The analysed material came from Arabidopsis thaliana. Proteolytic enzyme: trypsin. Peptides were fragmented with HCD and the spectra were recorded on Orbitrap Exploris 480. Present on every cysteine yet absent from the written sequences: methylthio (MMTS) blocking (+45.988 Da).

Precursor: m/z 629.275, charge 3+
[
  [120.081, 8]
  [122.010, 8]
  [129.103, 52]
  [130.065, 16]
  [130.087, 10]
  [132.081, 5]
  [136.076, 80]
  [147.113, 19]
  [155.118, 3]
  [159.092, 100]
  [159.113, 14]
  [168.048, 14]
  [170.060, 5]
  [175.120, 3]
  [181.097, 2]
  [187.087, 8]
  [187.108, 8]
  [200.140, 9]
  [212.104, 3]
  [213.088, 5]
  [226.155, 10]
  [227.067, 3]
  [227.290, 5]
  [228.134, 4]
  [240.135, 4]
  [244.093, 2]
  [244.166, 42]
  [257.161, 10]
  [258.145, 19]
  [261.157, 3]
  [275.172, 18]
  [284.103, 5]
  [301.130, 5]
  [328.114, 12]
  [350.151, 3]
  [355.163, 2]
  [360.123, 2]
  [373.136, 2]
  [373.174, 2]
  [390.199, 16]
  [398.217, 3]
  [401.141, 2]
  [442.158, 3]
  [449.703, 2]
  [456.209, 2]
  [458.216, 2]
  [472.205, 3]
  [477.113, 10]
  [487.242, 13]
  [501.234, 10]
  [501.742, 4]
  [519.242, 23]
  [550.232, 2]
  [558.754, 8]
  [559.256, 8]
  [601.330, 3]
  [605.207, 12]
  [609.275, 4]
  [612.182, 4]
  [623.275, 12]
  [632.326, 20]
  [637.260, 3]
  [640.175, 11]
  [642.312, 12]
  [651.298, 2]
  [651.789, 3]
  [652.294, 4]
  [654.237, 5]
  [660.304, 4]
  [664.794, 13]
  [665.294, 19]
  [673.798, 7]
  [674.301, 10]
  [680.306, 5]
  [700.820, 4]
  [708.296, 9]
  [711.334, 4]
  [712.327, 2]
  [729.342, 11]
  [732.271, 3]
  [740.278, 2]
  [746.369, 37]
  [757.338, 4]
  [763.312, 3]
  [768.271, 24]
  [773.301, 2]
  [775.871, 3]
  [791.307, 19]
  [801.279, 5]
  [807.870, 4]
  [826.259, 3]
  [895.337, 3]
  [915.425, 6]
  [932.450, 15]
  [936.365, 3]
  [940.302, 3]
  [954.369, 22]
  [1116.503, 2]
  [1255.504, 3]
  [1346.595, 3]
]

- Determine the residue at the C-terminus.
  Lysine, written K.

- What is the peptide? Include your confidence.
    SVKPDDCYWNIEDQK | near certain, 99%

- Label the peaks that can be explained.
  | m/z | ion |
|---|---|
| 129.103 | y1-H2O |
| 130.087 | y1-NH3 |
| 136.076 | imm(Y) |
| 147.113 | y1 |
| 159.092 | imm(W) |
| 159.113 | a2 |
| 187.108 | b2 |
| 200.140 | int. NI-CO |
| 213.088 | int. PD |
| 226.155 | int. KP |
| 228.134 | int. NI |
| 244.093 | int. DQ |
| 257.161 | y2-H2O |
| 258.145 | y2-NH3 |
| 275.172 | y2 |
| 301.130 | int. WN |
| 328.114 | int. PDD |
| 350.151 | int. YW |
| 373.136 | int. EDQ |
| 373.174 | y3-NH3 |
| 390.199 | y3 |
| 456.209 | int. KPDD |
| 458.216 | y7-NH3++ |
| 472.205 | int. NIED |
| 477.113 | int. PDDC |
| 501.234 | y4-H2O |
| 519.242 | y4 |
| 623.275 | parent-H2O+++ |
| 632.326 | y5 |
| 640.175 | int. PDDCY |
| 642.312 | b6 |
| 729.342 | y6-NH3 |
| 746.369 | y6 |
| 763.312 | a7 |
| 773.301 | b7-H2O |
| 791.307 | b7 |
| 826.259 | int. PDDCYW |
| 915.425 | y7-NH3 |
| 932.450 | y7 |
| 936.365 | b8-H2O |
| 954.369 | b8 |

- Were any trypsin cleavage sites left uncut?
  Count: 0.

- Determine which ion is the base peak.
  The peak at m/z 159.092 is imm(W): the immonium ion of tryptophan.

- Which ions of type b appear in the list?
  b2, b6, b7 and b8.